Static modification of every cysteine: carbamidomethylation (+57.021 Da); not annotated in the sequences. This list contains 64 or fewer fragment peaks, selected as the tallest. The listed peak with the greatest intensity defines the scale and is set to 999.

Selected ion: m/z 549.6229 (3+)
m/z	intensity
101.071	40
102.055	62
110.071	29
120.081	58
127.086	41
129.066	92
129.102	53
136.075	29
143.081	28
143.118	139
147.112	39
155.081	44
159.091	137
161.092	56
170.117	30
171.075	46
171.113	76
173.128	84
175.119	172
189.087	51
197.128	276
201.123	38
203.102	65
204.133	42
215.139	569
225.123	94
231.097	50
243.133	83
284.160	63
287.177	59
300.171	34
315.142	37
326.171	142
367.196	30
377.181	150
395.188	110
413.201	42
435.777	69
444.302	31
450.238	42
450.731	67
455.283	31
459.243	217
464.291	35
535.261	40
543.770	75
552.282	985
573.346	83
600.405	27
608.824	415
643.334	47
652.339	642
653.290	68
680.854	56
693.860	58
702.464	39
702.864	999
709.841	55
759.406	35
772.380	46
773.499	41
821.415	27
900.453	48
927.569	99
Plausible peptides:
1. EITSLWQTDELRR | 99%
Modifications: none
Monoisotopic mass: 1645.8424 Da
Bonds covered: 9 of 12
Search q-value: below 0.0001
Residues whose order the peaks leave open: Q7-D9, L11-R12
What each peak is: {"175.119": "y1 +R", "444.302": "y3 +LR", "573.346": "y4 +E", "287.177": "y4++", "459.243": "y7++ +QTD", "552.282": "y8++ +W", "608.824": "y9++ +L", "652.339": "y10++ +S", "702.864": "y11++ +T", "759.406": "y12++ +I", "243.133": "b2 +EI", "900.453": "y7-NH3", "450.238": "y7-H2O++", "450.731": "y7-NH3++", "543.770": "y8-NH3++", "643.334": "y10-H2O++", "693.860": "y11-H2O++", "225.123": "b2-H2O", "326.171": "b3-H2O", "413.201": "b4-H2O", "102.055": "a1", "215.139": "a2", "161.092": "internal-TS-CO", "171.075": "internal-TS-H2O", "173.128": "internal-SL-CO", "189.087": "internal-TS", "201.123": "internal-SL", "300.171": "internal-LW", "315.142": "internal-WQ", "101.071": "Imm-Q", "159.091": "Imm-W"}

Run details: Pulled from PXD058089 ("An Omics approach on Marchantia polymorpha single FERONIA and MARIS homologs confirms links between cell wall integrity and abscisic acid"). The sample was obtained from Marchantia polymorpha. Sample conditions: run type: fraction series; material: thallus with rhizoids; pooled conditions: Tak-1, Tak-2, Mpfer-1, Mpmri-1; extract: strong cation exchange fractionation; fraction: SCX fraction 8. Proteolytic enzyme: trypsin. Tandem mass spectra were obtained on Q Exactive Plus by means of HCD fragmentation.